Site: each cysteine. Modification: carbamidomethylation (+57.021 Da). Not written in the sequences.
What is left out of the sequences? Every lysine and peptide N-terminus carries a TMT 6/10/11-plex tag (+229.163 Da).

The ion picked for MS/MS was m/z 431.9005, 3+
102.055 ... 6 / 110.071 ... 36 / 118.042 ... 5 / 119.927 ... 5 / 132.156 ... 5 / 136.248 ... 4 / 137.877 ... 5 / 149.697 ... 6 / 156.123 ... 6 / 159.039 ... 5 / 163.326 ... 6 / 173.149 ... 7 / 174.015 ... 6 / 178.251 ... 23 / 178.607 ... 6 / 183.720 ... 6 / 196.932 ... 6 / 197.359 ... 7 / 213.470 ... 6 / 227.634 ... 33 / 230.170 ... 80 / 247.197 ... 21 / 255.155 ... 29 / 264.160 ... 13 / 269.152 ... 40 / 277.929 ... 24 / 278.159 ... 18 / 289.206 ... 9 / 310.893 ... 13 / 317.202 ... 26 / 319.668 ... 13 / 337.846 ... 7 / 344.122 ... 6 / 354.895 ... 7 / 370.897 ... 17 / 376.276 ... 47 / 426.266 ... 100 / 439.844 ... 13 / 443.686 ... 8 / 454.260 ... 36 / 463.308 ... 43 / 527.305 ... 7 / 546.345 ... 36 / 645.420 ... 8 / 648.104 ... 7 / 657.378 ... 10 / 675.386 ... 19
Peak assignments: 376.276 -> y1; 463.308 -> y2; 317.202 -> b1; 454.260 -> b2; 227.634 -> b2^2; 278.159 -> b3^2; 546.345 -> y3-64; 675.386 -> y4-64; 269.152 -> b3-18^2; 289.206 -> a1; 426.266 -> a2; 102.055 -> immonium E; 110.071 -> immonium H; 230.170 -> intact tag
Assignment: SHTEM(ox)SK (95%)
PTMs: oxidation on M5 | Bond coverage: 5 of 6 | Protein match: Rho-associated protein kinase 1 (ROCK1, Q13464) | Order not shown by the fragments: E4-M5

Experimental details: Sample from Homo sapiens. Experimental condition: material: secretome (cell culture supernatant). The proteins underwent trypsin digestion. The mass spectrometer used for acquisition was Q Exactive.